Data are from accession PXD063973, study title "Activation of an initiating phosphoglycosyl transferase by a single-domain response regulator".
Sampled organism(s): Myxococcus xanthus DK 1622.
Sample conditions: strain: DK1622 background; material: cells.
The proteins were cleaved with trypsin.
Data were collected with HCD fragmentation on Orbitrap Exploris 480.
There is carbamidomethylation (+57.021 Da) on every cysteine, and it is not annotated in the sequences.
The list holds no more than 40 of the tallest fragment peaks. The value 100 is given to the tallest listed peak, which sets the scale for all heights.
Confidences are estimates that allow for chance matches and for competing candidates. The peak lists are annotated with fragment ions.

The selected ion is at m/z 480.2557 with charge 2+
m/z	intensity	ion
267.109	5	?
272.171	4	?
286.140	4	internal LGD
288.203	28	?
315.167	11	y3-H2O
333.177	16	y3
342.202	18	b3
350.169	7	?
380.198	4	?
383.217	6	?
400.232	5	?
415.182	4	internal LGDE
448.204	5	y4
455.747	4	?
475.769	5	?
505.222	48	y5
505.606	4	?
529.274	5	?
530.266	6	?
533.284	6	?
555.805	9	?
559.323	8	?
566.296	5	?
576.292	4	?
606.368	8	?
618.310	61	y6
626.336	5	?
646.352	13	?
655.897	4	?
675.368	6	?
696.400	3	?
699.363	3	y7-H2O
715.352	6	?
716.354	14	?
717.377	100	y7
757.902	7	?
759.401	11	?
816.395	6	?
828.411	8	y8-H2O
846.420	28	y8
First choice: LEVLGDEGK - 0.99
Modified residues: none | Formula: C41H70N10O16 | Intensity explained: 61% | Backbone bonds with an ion: 6 of 8 | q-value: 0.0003 | Protein match: Uncharacterized protein (MXAN_0742, Q1DEB5) | Taxon: Myxococcus xanthus | Precursor neutral mass: 958.497 Da | Order not fixed by the main ion series: E7-K9